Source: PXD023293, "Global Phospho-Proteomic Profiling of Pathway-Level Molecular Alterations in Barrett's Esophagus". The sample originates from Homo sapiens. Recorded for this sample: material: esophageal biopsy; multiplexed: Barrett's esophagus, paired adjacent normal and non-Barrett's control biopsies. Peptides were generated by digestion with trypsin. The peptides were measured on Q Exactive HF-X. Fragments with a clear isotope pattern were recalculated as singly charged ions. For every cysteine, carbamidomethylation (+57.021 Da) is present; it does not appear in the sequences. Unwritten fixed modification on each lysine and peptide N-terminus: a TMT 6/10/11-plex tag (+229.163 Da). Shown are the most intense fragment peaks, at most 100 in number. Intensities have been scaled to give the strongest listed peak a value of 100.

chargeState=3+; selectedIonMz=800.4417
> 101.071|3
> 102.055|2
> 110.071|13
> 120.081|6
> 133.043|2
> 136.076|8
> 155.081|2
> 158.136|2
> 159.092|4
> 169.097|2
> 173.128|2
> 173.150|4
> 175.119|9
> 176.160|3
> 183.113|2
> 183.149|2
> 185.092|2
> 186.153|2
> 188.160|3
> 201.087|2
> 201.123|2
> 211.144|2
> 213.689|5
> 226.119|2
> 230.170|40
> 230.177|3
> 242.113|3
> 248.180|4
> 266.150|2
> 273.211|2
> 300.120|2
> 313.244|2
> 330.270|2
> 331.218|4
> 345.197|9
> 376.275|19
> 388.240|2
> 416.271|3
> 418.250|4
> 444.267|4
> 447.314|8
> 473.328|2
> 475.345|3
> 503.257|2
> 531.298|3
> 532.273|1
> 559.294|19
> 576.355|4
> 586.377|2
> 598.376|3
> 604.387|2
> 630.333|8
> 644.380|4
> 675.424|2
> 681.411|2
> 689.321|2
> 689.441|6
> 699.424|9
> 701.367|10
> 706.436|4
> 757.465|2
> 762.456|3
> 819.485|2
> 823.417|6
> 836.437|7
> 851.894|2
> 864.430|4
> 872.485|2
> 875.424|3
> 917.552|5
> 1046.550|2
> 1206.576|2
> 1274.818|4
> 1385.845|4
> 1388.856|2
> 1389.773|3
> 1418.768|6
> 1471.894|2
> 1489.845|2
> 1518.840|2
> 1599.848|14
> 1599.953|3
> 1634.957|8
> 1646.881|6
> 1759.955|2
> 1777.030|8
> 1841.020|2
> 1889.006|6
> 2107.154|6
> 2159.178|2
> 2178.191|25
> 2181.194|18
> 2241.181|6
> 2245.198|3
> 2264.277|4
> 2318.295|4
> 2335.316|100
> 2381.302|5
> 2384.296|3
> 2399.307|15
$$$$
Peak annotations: 376.275 [y1] | 447.314 [y2] | 576.355 [y3] | 689.441 [y4] | 917.552 [y6] | 1274.818 [y7] | 1388.856 [y8] | 1841.020 [y12] | 345.197 [b1] | 444.267 [b2] | 559.294 [b3] | 630.333 [b4] | 701.367 [b5] | 864.430 [b6] | 1471.894 [y9-64] | 1634.957 [y10-64] | 1777.030 [y12-64] | 1418.768 [b9-64] | 1646.881 [b11-64] | 1759.955 [b12-64] | 1889.006 [b13-64] | 416.271 [a2] | 531.298 [a3] | 836.437 [a6] | 2399.307 [p] | 586.377 [internal KVE] | 102.055 [immonium E] | 136.076 [immonium Y] | 230.170 [whole tag]
ID: DVDAAYM[Oxidation]NKVELEAK
How sure: 99%
Also possible: nothing close
Modifications: oxidation on M7 | Matched intensity: 37% | Bonds covered: 13 of 14 | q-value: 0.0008 | Precursor neutral mass: 2398.303 Da | Stretches of unproven order: V10-E11